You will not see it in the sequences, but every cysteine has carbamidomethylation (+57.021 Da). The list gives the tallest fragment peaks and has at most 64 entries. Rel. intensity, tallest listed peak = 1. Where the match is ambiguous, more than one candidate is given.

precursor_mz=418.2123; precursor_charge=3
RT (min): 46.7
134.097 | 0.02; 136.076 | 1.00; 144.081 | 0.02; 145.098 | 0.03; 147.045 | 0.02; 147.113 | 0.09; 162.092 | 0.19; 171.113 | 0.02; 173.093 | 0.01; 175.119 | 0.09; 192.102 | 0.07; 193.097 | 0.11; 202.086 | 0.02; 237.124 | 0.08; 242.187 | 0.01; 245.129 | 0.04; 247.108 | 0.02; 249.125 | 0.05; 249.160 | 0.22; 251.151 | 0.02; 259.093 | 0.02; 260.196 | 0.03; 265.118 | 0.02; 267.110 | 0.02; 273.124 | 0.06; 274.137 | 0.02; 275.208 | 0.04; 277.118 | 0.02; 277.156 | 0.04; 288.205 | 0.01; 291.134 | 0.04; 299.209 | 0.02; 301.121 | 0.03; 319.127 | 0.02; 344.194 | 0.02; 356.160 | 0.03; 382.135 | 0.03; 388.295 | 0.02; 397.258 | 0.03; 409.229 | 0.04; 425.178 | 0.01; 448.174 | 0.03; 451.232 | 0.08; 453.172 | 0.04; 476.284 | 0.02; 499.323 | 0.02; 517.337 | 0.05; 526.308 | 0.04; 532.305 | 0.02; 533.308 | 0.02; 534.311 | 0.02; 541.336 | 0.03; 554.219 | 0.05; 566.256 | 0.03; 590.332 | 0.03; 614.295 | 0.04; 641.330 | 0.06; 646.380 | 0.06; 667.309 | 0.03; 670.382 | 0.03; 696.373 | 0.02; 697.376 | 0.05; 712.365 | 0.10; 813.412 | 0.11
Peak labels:
147.113  y1 +K
260.196  y2 +I
397.258  y3 +H
641.330  y5 +DE
712.365  y6 +A
813.412  y7 +T
277.156  b2 +YL
242.187  y2-H2O
249.160  a2
145.098  int(TA-CO)
173.093  int(TA)
237.124  int(YT-CO)
247.108  int(YT-H2O)
251.151  int(HI)
265.118  int(YT)
267.110  int(EH)
382.135  int(DEH)
453.172  int(ADEH)
136.076  imm Y
Match: YLYTADEHIK (confident, 99%)
Modifications: none | Molecular formula: C58H85N13O18 | Theoretical neutral mass: 1251.6136 Da | Intensity explained: 53% | Cleavages seen: 7 of 9 | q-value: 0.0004 | Species: Bombyx mori | Order not fixed by the main ion series: Y1-L2, D6-E7

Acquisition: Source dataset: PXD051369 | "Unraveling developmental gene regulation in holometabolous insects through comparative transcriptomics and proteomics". Species of origin: Bombyx mori. Experimental condition: material: whole animal; time: pupa, day 3 post-pupation; stage: pupa. Protein digestion was performed with trypsin. Instrument: Orbitrap Exploris 480; fragmentation: HCD.